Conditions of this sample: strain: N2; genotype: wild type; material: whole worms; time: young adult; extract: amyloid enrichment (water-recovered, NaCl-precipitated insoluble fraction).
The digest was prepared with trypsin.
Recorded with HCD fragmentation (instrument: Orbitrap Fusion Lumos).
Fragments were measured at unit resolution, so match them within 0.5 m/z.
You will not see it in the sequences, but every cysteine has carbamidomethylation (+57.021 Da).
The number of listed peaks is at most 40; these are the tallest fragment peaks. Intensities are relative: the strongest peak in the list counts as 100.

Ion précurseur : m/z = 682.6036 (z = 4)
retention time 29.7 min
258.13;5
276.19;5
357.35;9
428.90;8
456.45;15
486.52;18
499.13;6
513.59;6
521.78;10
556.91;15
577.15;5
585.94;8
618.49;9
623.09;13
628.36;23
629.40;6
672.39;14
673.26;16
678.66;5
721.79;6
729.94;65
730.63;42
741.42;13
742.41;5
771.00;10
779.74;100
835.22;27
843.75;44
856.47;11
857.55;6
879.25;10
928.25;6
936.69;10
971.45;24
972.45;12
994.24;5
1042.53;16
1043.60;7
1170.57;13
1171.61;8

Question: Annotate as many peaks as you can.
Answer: 276.19 (y2 +EK), 618.49 (y6), 623.09 (y12(2+)), 672.39 (y13(2+) +V), 729.94 (y14(2+) +D), 779.74 (y15(2+) +V), 843.75 (y16(2+) +Q), 879.25 (y17(2+) +A), 936.69 (y18(2+) +D), 994.24 (y19(2+) +D), 357.35 (b3 +SRL), 456.45 (b4 +V), 628.36 (b6 +GD), 741.42 (b7 +L), 856.47 (b8 +D), 428.90 (b8(2+)), 971.45 (b9 +D), 486.52 (b9(2+)), 1042.53 (b10 +A), 521.78 (b10(2+)), 1170.57 (b11 +Q), 585.94 (b11(2+)), 258.13 (y2-H2O), 629.40 (b6+i), 857.55 (b8+i), 972.45 (b9+i), 1043.60 (b10+i), 1171.61 (b11+i)

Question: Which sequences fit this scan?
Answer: SRLVGDLDDAQVDVERANGVASALEK
P(correct): 0.99

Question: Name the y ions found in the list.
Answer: y2, y6, y12, y13, y14, y15, y16, y17, y18 and y19.